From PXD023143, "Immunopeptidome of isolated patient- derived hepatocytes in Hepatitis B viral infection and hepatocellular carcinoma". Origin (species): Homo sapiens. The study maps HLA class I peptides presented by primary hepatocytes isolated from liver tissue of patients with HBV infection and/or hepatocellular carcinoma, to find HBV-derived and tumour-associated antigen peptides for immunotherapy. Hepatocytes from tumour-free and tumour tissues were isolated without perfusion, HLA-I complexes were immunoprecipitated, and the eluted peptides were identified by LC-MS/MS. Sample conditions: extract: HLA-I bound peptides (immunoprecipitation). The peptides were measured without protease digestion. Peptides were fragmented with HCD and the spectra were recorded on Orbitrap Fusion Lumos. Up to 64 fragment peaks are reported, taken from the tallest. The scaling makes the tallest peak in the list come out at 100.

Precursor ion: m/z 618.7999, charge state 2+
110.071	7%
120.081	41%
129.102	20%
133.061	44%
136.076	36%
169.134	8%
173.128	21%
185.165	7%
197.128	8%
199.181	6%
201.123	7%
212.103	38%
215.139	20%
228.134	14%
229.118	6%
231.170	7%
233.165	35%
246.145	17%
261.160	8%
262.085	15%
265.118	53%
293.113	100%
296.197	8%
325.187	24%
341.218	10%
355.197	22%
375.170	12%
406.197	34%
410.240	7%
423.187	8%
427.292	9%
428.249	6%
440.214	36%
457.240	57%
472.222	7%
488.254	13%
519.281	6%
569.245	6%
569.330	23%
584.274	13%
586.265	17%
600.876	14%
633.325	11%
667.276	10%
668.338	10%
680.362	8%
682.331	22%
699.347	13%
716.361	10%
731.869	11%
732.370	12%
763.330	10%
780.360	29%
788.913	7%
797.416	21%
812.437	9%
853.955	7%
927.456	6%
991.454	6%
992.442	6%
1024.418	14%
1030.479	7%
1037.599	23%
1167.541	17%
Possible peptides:
1. YEILNM(ox)PNLN (prob. 0.99)
Chemical formula: C54H85N13O18S | Monoisotopic mass: 1235.5856 Da | Error: -0.3 ppm | Intensity explained: 53% | Bonds covered: 7 of 9
Labelled peaks:
- 133.061: y(1)+
- 136.076: imm Y
- 212.103: int PN
- 228.134: y(2)-H2O+
- 229.118: y(2)-NH3+
- 246.145: y(2)+
- 262.085: int NM(ox)
- 265.118: a(2)+
- 293.113: b(2)+
- 325.187: int PNL
- 341.218: int ILN
- 375.170: int LNM(ox)
- 406.197: b(3)+
- 440.214: y(4)-NH3+
- 457.240: y(4)+
- 472.222: int LNM(ox)P
- 488.254: int ILNM(ox)
- 519.281: b(4)+
- 633.325: b(5)+
- 716.361: b(6)-CH4SO+
- 763.330: b(6)-NH3+
- 780.360: b(6)+
- 927.456: y(8)-NH3+
- 991.454: b(8)+